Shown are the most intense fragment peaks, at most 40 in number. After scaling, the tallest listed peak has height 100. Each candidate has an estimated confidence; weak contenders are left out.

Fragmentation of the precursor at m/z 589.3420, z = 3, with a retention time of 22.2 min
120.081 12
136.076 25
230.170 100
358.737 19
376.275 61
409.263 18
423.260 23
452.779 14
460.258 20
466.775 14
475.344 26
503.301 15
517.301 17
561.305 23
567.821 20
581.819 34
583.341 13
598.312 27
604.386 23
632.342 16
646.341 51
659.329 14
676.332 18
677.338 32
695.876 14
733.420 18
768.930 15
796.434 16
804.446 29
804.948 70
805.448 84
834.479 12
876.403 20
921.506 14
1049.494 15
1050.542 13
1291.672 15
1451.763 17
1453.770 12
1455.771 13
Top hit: [TMT6plex]-K[TMT6plex]EESTEEVK[TMT6plex]
Estimated probability: 99%
Alternatives: -
Formula: C68[13C]12H135N14[15N]3O26 | Mass error: -2.0 ppm | Cleavages seen: 7 of 8 | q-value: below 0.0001 | Order taken from the database: K1-E2
Assigned peaks:
120.081 12 ?
136.076 25 ?
230.170 100 cleaved tag
358.737 19 b2++
376.275 61 y1
409.263 18 ?
423.260 23 b3++
452.779 14 ?
460.258 20 ?
466.775 14 b4++
475.344 26 y2
503.301 15 ?
517.301 17 b5++
561.305 23 ?
567.821 20 ?
581.819 34 b6++
583.341 13 precursor-H2O+++
598.312 27 ?
604.386 23 y3
632.342 16 ?
646.341 51 b7++
659.329 14 ?
676.332 18 ?
677.338 32 ?
695.876 14 b8++
733.420 18 y4
768.930 15 ?
796.434 16 ?
804.446 29 ?
804.948 70 ?
805.448 84 ?
834.479 12 y5
876.403 20 ?
921.506 14 y6
1049.494 15 ?
1050.542 13 y7
1291.672 15 b7
1451.763 17 ?
1453.770 12 ?
1455.771 13 ?

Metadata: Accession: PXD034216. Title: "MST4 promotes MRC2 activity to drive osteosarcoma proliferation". Source species: Homo sapiens. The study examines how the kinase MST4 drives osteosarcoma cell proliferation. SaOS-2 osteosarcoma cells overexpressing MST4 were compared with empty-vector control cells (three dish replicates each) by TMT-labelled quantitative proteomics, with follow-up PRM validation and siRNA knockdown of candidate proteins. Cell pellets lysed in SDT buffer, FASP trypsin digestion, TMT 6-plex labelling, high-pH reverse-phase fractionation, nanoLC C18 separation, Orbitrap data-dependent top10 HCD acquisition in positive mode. Sample conditions: strain: SaOS-2; material: osteosarcoma cells; tmt mix: MST4 overexpression and empty vector control, three replicates each. Digestion was done with trypsin. The spectra come from Orbitrap Fusion, and fragmentation was by HCD.